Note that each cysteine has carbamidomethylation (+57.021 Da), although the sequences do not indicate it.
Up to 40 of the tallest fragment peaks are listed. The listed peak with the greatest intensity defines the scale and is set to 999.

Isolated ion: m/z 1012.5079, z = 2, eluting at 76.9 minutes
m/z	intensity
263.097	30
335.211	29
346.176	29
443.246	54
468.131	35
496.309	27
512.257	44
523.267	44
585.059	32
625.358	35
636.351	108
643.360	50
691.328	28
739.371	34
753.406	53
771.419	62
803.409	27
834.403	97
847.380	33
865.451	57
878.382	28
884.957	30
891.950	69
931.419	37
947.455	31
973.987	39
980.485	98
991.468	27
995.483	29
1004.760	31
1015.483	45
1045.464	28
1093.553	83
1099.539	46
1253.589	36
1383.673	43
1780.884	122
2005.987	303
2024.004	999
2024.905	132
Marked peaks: 2024.004 [parent], 636.351 [y6], 980.485 [y9], 1093.553 [y10], 771.419 [b7], 443.246 [b4], 753.406 [b7-H2O], 643.360 [b6], 523.267 [y5], 1253.589 [y11], 947.455 [y17-NH3++], 691.328 [y12++]
Call: LELSSLQCLNETLTSSTK [probable]
Molecular formula: C84H146N22O33S | Monoisotopic mass: 2023.0143 Da | Matched intensity: 52% | From protein: DnaJ homolog subfamily C member 2 (DNAJC2, Q1RMH9) | Protein positions: 387-404 | Taxon: Bos taurus

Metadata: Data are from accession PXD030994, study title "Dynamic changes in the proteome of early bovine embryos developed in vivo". Sample from Bos taurus. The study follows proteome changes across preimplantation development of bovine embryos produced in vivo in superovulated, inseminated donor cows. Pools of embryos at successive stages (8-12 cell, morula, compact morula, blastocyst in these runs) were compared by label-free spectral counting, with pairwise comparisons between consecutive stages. Experimental condition: strain: Holstein (donor dams); material: pooled embryos; setting: developed in vivo; time: blastocyst. Protease used: trypsin. The experiment used timsTOF Pro as its mass spectrometer.